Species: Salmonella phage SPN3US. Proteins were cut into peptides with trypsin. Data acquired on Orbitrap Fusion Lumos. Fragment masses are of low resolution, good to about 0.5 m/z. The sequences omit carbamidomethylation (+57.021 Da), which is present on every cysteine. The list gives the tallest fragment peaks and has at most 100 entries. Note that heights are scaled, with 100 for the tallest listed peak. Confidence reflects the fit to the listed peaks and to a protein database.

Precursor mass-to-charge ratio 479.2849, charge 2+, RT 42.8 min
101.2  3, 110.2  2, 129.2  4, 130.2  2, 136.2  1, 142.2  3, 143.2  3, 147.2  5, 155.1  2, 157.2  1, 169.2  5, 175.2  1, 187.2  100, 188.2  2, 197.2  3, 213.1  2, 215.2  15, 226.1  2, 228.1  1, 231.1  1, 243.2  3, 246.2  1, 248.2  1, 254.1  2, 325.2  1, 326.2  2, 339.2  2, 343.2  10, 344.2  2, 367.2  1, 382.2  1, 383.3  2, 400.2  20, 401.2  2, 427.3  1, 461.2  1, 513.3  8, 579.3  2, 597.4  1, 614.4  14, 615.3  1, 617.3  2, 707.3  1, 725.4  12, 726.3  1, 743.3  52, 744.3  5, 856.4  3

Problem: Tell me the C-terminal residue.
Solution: K (lysine).

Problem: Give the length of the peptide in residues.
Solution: Residues: 9.

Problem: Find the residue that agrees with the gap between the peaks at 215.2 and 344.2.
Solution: The gap amounts to 129.0; the matching residue is glutamate (E) at residue mass 129.0.

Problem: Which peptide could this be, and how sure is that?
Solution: TIETLGPVK [near certain]

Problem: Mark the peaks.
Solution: 129.2 -> y1-18, 147.2 -> y1, 187.2 -> a2, 197.2 -> b2-18, 215.2 -> b2, 246.2 -> y2, 343.2 -> y3, 344.2 -> b3, 383.3 -> y4-17, 400.2 -> y4, 401.2 -> y4 iso1, 513.3 -> y5, 614.4 -> y6, 725.4 -> y7-18, 743.3 -> y7, 744.3 -> y7 iso1, 856.4 -> y8

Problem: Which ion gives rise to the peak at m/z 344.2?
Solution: mz=344.2; ion=b3; description=the first 3 residues (TIE), charge 1+